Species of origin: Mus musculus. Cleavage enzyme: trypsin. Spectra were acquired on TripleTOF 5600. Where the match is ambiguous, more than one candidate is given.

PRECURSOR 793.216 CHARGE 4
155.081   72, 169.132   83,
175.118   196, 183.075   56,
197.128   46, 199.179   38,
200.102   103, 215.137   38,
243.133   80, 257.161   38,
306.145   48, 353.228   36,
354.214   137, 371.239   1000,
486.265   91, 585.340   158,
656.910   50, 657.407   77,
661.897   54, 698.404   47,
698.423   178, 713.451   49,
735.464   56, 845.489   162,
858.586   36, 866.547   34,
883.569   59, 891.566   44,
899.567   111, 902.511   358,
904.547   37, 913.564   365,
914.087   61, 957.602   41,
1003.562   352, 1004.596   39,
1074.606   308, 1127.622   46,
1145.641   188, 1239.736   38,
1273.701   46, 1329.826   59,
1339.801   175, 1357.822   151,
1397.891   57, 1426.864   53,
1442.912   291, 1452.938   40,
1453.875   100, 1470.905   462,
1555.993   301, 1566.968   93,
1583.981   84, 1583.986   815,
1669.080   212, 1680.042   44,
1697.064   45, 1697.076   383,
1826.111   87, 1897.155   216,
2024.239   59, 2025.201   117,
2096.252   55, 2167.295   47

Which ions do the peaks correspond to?
* 175.118 = y1 +R
* 371.239 = y3 +PV
* 486.265 = y4 +D
* 585.340 = y5 +V
* 698.423 = y6 +L
* 845.489 = y7 +F
* 902.511 = y8 +G
* 1003.562 = y9 +T
* 1074.606 = y10 +A
* 1145.641 = y11 +A
* 1273.701 = y12 +Q
* 1357.822 = b10
* 1470.905 = b11 +L
* 1583.986 = b12 +L
* 1697.076 = b13 +L
* 1826.111 = b14 +E
* 913.564 = b14^2
* 1897.155 = b15 +A
* 2025.201 = b16 +Q
* 2096.252 = b17 +A
* 2167.295 = b18 +A
* 257.161 = y2-17
* 353.228 = y3-18
* 354.214 = y3-17
* 1127.622 = y11-18
* 883.569 = b5-17
* 1239.736 = b9-17
* 1339.801 = b10-18
* 1453.875 = b11-17
* 1566.968 = b12-17
* 1680.042 = b13-17
* 904.547 = b14-18^2
* 1004.596 = b16-17^2
* 1329.826 = a10
* 1442.912 = a11
* 1555.993 = a12
* 1669.080 = a13
* 169.132 = PV-28 internal
* 197.128 = PV internal
* 200.102 = AQ internal
* 215.137 = TL internal
* 243.133 = LE internal
* 306.145 = TGF internal

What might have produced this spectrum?
[iTRAQ8plex]-RGLLRPSTATLLLEAQAATGFLVDPVR 0.99